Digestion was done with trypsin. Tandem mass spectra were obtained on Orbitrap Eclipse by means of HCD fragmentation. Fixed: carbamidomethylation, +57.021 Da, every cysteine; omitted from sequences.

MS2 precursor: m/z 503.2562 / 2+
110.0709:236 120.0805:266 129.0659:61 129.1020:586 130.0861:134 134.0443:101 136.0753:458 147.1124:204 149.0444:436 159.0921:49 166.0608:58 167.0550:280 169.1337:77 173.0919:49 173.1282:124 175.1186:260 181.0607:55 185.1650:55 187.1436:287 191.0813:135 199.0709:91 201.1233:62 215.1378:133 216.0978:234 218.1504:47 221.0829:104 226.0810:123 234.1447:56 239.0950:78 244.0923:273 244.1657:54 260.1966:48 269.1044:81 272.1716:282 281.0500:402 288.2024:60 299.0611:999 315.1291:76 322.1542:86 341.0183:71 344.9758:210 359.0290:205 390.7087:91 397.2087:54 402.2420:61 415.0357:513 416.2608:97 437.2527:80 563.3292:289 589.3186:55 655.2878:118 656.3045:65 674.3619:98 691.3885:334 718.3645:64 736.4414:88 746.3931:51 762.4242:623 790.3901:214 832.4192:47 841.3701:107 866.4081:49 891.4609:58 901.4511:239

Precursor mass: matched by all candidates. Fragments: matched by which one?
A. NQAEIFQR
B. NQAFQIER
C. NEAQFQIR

C. Matched ions (b and y): 3 for A, 2 for B and 9 for C.

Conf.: 0.99
Peak labels: 120.0805 is F immonium, 175.1186 is y1, 216.0978 is a2, 226.0810 is b2-18, 244.0923 is b2, 288.2024 is y2, 315.1291 is b3, 416.2608 is y3, 563.3292 is y4, 674.3619 is y5-17, 691.3885 is y5, 762.4242 is y6, 891.4609 is y7